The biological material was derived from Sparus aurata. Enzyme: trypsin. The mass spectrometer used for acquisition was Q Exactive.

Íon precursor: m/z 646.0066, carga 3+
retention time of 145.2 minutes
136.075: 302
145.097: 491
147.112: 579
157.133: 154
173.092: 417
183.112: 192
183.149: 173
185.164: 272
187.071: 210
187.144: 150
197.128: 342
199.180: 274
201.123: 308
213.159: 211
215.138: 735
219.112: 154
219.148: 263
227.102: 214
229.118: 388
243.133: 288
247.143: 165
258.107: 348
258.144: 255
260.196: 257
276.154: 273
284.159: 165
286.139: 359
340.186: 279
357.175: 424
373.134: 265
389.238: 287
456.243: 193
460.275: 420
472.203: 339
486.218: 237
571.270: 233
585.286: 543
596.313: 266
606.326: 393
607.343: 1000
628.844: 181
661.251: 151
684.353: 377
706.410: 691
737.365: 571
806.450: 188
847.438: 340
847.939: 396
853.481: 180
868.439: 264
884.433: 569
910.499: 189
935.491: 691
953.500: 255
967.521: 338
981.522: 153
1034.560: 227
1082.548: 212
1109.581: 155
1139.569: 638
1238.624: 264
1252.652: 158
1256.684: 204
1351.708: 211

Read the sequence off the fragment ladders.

With m/z 646.0066 and charge 3+, the precursor has a neutral mass of 1934.998 Da.

The y series goes from the C-terminus, and its starting value is water plus a proton (19.018):
y1 147.112: +128.094 = K
y2 276.154: +129.042 = E
y3 389.238: +113.084 = L/I
y4 460.275: +71.037 = A
y5 607.343: +147.068 = F
y6 706.410: +99.067 = V
y7 853.481: +147.071 = F
y8 910.499: +57.018 = G
y9 967.521: +57.022 = G
y10 1082.548: +115.027 = D
y11 1139.569: +57.021 = G
y12 1252.652: +113.083 = L/I
Gap from the last y ion to MH+: 683.35 = a gap that this step does not resolve

Starting from a proton (1.007), the b series reads from the N-terminus:
b2 229.118: +228.111 = possibly D + L/I, or E + V, or M + P (order not shown)
b 357.175: +128.057 = possibly Q, or A + G (order not shown)
b 486.218: +129.043 = E
b 585.286: +99.068 = V
b 684.353: +99.067 = V

Combined: [228.111][128.057]EVVLGDGGFVFALEK. These steps give only the mass of each gap. Read L as L or I.

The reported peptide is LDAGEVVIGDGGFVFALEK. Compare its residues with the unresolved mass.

The gap of 228.111 is LD, calculated 228.111.
The gap of 128.057 is AG, calculated 128.059.
Its calculated mass is 1934.999 Da, and the precursor gives 1934.998.

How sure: 99%
Peaks accounted for: y1 at 147.112; y2 at 276.154; y3 at 389.238; y4 at 460.275; y5 at 607.343; y6 at 706.410; y7 at 853.481; y8 at 910.499; y9 at 967.521; y10 at 1082.548; y11 at 1139.569; y12 at 1252.652; b2 at 229.118; b4 at 357.175; b5 at 486.218; b6 at 585.286; b7 at 684.353; y2-18 at 258.144; a2 at 201.123; internal AGE at 258.107; internal GEV at 286.139; internal DAGE at 373.134